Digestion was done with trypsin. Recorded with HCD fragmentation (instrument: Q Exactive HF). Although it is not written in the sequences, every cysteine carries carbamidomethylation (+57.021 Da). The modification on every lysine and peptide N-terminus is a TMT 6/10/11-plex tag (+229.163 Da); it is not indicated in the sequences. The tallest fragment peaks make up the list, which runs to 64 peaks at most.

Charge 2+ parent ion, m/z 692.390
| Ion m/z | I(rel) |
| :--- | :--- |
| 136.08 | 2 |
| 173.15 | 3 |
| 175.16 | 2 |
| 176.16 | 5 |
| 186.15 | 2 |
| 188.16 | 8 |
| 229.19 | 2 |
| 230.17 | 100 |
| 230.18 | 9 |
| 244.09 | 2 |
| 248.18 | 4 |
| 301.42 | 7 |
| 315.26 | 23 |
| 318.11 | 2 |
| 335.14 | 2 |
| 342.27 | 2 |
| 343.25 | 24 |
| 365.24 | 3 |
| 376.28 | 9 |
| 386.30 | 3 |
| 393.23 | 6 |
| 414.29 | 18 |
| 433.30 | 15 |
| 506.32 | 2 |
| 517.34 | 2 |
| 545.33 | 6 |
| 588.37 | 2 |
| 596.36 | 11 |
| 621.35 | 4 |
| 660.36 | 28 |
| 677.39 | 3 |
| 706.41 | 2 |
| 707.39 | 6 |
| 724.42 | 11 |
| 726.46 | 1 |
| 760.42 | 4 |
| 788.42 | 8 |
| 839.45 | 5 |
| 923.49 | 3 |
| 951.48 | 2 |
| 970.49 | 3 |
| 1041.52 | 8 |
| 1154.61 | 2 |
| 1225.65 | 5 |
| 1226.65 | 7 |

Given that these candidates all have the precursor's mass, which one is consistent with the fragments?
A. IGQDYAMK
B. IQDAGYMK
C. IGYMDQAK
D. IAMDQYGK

D fits best. How many b and y ions does each candidate match? 3 for A, 3 for B, 3 for C and 13 for D.

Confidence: firm
Fragment ions: 136.08 [Imm-Y] | 230.17 [cleaved tag] | 244.09 [int DQ] | 315.26 [a1] | 318.11 [int AMD] | 343.25 [b1] | 376.28 [y1] | 386.30 [a2] | 414.29 [b2] | 433.30 [y2] | 517.34 [a3] | 545.33 [b3] | 596.36 [y3] | 660.36 [b4] | 706.41 [y4-H2O] | 707.39 [y4-NH3] | 724.42 [y4] | 760.42 [a5] | 788.42 [b5] | 839.45 [y5] | 923.49 [a6] | 951.48 [b6] | 970.49 [y6] | 1041.52 [y7]